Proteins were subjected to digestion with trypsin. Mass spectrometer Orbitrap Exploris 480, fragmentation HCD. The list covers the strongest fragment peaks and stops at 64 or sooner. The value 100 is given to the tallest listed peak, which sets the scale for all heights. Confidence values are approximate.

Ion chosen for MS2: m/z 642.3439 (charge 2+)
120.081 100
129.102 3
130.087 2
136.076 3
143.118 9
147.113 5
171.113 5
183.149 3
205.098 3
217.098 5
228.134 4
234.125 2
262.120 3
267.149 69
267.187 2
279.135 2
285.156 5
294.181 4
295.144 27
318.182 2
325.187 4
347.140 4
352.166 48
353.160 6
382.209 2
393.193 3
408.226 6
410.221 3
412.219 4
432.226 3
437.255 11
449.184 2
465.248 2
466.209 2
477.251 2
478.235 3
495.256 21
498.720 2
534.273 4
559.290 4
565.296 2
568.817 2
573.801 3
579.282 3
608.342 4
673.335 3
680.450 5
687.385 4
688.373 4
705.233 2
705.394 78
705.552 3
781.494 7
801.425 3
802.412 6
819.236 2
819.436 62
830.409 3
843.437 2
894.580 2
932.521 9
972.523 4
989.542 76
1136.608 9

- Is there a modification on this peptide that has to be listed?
  No modifications to list.

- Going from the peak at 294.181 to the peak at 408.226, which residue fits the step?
  A residue mass of 114.043, that of asparagine (N), matches the observed gap of 114.045.

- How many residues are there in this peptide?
  Residues: 11.

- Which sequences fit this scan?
  FFGINPISNFK (prob. 0.99)

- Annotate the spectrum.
  120.081 imm F, 129.102 y1-H2O, 130.087 y1-NH3, 143.118 internal-GI-CO, 147.113 y1, 171.113 internal-GI, 205.098 internal-FG, 228.134 internal-IN, 234.125 internal-NF-CO, 262.120 internal-NF, 267.149 a2, 285.156 internal-GIN, 294.181 y2, 295.144 b2, 318.182 internal-FGI, 325.187 internal-INP, 352.166 b3, 382.209 internal-GINP, 408.226 y3, 410.221 y7^2, 412.219 internal-NPIS, 432.226 internal-FGIN, 437.255 a4, 465.248 b4, 477.251 y4-H2O, 478.235 y4-NH3, 495.256 y4, 559.290 internal-PISNF, 608.342 y5, 687.385 y6-H2O, 688.373 y6-NH3, 705.394 y6, 801.425 y7-H2O, 802.412 y7-NH3, 819.436 y7, 932.521 y8, 972.523 y9-NH3, 989.542 y9, 1136.608 y10

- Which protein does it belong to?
  Sarcalumenin (Srl, Q7TQ48), residues 403 to 413.

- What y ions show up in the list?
  y1, y2, y3, y4, y5, y6, y7, y8, y9 and y10.

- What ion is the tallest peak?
  The peak at m/z 120.081 is the ion imm F, which here means the immonium ion of phenylalanine.